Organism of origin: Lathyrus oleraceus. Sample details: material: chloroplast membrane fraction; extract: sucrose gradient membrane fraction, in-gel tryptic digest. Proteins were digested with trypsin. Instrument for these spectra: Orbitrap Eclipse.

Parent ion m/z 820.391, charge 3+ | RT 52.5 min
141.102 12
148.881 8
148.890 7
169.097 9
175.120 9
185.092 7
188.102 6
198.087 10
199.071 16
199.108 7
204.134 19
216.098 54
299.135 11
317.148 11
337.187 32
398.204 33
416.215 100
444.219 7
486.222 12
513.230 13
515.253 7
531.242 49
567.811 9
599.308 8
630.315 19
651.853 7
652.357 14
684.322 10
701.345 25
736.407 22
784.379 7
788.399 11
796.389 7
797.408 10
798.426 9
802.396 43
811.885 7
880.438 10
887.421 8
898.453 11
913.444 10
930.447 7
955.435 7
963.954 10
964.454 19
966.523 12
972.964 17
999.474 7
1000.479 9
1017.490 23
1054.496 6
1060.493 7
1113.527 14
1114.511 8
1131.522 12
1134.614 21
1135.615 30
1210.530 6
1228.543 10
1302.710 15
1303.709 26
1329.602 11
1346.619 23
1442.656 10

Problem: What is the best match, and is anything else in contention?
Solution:
1) NTTPTPSATEITNNSQTAVDPN[+0.9840]GK [0.98]

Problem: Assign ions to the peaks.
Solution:
ion	m/z
internal-PS	185.09
a2	188.10
b2-H2O	198.09
b2-NH3	199.07
internal-TP	199.11
y2	204.13
b2	216.10
b3-H2O	299.14
b3	317.15
y4-H2O	398.20
y4	416.22
internal-PSATE	486.22
y5-H2O	513.23
b5	515.25
y5	531.24
internal-PSATEI	599.31
y6	630.32
y7-NH3	684.32
y7	701.35
y8-H2O	784.38
y8	802.40
y9-NH3	913.44
y9	930.45
y19-H2O++	963.95
y19-NH3++	964.45
y19++	972.96
y10-H2O	999.47
y10	1017.49
b11	1113.53
y11-NH3	1114.51
y11	1131.52
y12-NH3	1228.54
y13-NH3	1329.60
y13	1346.62
b14	1442.66

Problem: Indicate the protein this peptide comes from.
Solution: Sec-independent protein translocase protein TATB, chloroplastic (TATB, Q94G16, Pisum sativum), residues 168 to 191; it is shared, with other genes numbering 1.

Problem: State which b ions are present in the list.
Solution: b2, b3, b5, b11 and b14.